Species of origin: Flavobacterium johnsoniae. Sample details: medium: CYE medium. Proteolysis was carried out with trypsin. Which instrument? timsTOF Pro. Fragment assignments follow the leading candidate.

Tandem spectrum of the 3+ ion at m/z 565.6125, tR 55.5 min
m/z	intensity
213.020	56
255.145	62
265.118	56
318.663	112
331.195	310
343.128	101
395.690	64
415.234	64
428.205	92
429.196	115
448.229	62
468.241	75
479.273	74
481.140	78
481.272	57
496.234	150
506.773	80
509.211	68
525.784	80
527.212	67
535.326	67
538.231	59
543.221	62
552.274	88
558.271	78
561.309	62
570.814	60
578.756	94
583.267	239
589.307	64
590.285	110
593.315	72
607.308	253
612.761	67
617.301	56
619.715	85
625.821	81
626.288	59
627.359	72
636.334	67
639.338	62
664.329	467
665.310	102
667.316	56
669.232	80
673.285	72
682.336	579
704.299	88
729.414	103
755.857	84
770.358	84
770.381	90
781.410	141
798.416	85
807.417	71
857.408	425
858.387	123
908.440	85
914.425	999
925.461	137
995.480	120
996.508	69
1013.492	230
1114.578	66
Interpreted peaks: 331.195 -> y3 +SPK, 607.308 -> y5 +EF, 770.381 -> y6 +Y, 857.408 -> y7 +S, 914.425 -> y8 +G, 1013.492 -> y9 +V, 496.234 -> b4, 583.267 -> b5 +S, 682.336 -> b6 +V, 781.410 -> b7 +V, 925.461 -> b9 +GS, 589.307 -> y5-H2O, 590.285 -> y5-NH3, 995.480 -> y9-H2O, 664.329 -> b6-H2O, 665.310 -> b6-NH3, 908.440 -> b9-NH3, 468.241 -> a4, 527.212 -> internal-SYEF
Candidates, best first:
- MHNLSVVGSYEFSPK (99%)
Mods: none
Chemical formula: C76H115N19O23S
Explained intensity: 58%
Measured neutral mass: 1693.816 Da